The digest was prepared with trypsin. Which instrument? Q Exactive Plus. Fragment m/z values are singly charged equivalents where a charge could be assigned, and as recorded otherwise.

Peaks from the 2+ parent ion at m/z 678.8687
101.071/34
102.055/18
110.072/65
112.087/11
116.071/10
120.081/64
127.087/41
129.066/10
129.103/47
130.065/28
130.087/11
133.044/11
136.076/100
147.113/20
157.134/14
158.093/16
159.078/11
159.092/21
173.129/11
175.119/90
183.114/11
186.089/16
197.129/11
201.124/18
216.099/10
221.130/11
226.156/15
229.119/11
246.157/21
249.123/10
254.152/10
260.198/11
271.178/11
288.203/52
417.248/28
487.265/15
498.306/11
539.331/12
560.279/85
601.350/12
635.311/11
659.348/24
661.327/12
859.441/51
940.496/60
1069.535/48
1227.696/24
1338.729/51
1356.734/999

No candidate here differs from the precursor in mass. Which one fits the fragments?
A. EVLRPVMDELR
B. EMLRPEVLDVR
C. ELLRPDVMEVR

A.

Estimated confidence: high
Assigned peaks: y1 +R = 175.12; y2 +L = 288.20; y3 +E = 417.25; y7 = 859.44; y10 +VLR = 1227.70; b2 +EV = 229.12; b4 +LR = 498.31; b8 = 940.50; b9 +E = 1069.54; y1-NH3 = 158.09; y2-NH3 = 271.18; a1 = 102.06; a2 = 201.12; parent = 1356.73; imm R-NH3 = 112.09